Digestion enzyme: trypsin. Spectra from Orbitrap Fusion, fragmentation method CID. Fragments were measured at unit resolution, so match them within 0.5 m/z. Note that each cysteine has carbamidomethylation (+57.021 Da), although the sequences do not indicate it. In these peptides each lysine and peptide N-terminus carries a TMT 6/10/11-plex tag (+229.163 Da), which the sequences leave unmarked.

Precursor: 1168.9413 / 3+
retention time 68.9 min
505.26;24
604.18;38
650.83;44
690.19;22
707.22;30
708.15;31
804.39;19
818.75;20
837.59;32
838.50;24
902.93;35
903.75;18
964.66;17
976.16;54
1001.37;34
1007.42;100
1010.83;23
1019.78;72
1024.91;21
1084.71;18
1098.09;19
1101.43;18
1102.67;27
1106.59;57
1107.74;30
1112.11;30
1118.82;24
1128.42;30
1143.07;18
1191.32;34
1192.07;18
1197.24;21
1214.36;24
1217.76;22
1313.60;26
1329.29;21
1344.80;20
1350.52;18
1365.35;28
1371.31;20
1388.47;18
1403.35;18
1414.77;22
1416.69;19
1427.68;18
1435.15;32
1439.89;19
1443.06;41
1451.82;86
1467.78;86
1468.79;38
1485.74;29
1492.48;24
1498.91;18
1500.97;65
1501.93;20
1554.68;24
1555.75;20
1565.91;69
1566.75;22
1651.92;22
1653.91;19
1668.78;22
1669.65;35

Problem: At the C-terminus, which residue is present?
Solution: Lysine [K].

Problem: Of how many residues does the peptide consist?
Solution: It has 25 residues.

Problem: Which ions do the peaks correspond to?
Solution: y2 (505.26) | y3 (604.18) | y5 (818.75) | y7 (1106.59) | y10 (1467.78) | y11 (1554.68) | y12 (1668.78) | b9++ (650.83) | b10++ (707.22) | b12++ (837.59) | b14++ (976.16) | b15++ (1019.78) | b17++ (1118.82) | b23++ (1500.97) | b18-H2O++ (1191.32) | a11 (1498.91) | y7 iso1 (1107.74) | y10 iso1 (1468.79) | y11 iso1 (1555.75)

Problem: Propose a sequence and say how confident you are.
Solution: HFTNETLLDILFYNSPTYCQTIVEK
Certainty: 99%

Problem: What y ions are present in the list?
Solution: y2, y3, y5, y7, y10, y11 and y12.

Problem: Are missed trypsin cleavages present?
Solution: No, none.

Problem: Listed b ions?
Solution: b9, b10, b12, b14, b15, b17 and b23.